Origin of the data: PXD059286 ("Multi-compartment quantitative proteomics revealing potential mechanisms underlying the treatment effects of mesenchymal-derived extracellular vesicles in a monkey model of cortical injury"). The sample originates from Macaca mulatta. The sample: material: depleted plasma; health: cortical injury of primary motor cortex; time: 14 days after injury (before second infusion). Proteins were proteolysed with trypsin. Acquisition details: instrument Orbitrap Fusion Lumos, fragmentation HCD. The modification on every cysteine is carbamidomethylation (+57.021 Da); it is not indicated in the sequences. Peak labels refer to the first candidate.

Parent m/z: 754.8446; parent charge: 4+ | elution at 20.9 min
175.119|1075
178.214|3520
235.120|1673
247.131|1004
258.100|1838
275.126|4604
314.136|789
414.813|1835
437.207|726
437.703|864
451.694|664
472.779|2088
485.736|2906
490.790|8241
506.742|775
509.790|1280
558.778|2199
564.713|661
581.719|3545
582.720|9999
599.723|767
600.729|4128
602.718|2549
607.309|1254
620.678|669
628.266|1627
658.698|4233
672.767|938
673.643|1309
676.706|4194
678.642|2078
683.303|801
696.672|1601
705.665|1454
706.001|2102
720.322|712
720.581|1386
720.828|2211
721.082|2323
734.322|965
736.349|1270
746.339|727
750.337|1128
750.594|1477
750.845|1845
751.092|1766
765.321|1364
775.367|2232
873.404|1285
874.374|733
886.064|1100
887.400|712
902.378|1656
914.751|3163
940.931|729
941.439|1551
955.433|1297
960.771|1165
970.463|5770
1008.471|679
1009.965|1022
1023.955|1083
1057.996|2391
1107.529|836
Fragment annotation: 175.119 = y1, 247.131 = a2, 275.126 = b2, 437.207 = y7++, 451.694 = b7++, 485.736 = y8++, 607.309 = y5, 628.266 = b5, 705.665 = y18+++, 706.001 = y18+++ isotope, 720.581 = y24++++, 720.828 = y24++++ isotope, 721.082 = y24++++ 2nd isotope, 734.322 = b12++, 736.349 = y6, 750.337 = precursor-H2O++++, 750.594 = precursor-NH3++++, 750.845 = precursor-NH3++++ isotope, 751.092 = precursor-NH3++++ 2nd isotope, 765.321 = b6, 775.367 = y13++, 873.404 = y7, 902.378 = b7, 914.751 = y23+++, 940.931 = y16++, 941.439 = y16++ isotope, 955.433 = b16++, 970.463 = y8, 1023.955 = b17++, 1057.996 = y18++, 1107.529 = y9
Matches:
1. HHSHEHHPHGHHPHAHHPHEHGTHR, 0.99
Mods: none
Formula: C129H170N56O32
Calculated mass: 3015.3397 Da
Precursor mass error: +3.2 ppm
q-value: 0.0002
Observed mass: 3015.349 Da
Order not fixed by the main ion series: S3-E5, P8-H9, G10-H12, P13-H16, H21-H24